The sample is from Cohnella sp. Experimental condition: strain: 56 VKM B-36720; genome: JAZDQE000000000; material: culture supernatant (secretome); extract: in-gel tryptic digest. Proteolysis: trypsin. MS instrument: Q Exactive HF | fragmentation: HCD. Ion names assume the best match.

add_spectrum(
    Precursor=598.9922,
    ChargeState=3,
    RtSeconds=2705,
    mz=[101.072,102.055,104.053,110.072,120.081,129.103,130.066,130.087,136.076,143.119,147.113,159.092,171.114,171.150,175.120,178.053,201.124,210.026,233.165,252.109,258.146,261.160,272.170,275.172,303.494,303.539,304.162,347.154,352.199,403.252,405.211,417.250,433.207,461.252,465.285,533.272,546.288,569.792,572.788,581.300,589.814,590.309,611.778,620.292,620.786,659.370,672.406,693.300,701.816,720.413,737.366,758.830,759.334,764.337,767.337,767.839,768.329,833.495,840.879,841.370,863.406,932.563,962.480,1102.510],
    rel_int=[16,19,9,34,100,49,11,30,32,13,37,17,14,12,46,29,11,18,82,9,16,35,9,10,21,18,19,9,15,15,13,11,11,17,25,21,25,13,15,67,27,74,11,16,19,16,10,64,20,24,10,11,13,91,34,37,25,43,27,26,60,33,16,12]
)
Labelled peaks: {"764.337": "y6", "693.300": "y5", "863.406": "y7", "175.120": "y1", "833.495": "b8", "110.072": "immonium H", "932.563": "b9", "465.285": "b4", "720.413": "b7", "533.272": "y4", "102.055": "immonium E", "304.162": "y2", "962.480": "y8", "101.072": "immonium Q", "352.199": "b3", "405.211": "y3", "417.250": "b8++", "347.154": "y5++"}
Best candidate: LTHLPTGIVVAC(+57.02)QTER
Match confidence: very high, 99%
Modified residues: carbamidomethylation on C12
Explained intensity: 33%
Cleavages seen: 11 of 15
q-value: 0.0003
Neutral mass: 1793.955 Da
Order not fixed by the main ion series: L1-H3, P5-G7